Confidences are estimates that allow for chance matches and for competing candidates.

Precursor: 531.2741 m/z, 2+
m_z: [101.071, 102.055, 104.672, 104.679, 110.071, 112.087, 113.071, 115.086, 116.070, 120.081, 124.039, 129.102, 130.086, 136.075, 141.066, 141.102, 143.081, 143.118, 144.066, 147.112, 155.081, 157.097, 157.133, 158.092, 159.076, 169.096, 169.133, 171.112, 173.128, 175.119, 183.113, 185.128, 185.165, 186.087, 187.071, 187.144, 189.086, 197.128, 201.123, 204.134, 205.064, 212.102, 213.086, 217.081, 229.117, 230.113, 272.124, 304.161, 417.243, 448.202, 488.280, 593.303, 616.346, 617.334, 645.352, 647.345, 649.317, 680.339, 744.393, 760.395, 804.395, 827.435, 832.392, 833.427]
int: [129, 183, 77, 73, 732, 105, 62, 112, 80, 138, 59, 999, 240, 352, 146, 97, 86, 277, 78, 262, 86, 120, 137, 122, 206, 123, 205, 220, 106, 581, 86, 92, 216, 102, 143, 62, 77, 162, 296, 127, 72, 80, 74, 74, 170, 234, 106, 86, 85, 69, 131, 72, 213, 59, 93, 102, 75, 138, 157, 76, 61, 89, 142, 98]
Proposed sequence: AVM(ox)QQAIER
Probability: 0.99
Modifications: oxidation on M3; Chemical formula: C43H76N14O15S; Mass error: +0.1 ppm; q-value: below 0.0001; Species: Bordetella bronchiseptica; Stretches of unproven order: A1-V2
Peak labels: 175.119 -> y1, 304.161 -> y2, 417.243 -> y3, 488.280 -> y4, 616.346 -> y5, 744.393 -> y6, 171.112 -> b2, 158.092 -> y1-NH3, 827.435 -> y7-CH4SO, 143.118 -> a2, 101.071 -> imm Q, 102.055 -> imm E, 112.087 -> imm R-NH3

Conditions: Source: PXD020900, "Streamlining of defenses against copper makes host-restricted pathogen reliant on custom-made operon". Sampled organism(s): Bordetella bronchiseptica. The study examines how Bordetella species cope with copper excess. Bacteria grown in Stainer-Scholte medium with or without 2 mM CuSO4 were analysed by shotgun proteomics of soluble and insoluble fractions to find copper-induced proteins. Experimental condition: material: cells; medium: Stainer-Scholte medium. The protein sample was treated with trypsin for digestion. MS/MS acquired on Q Exactive.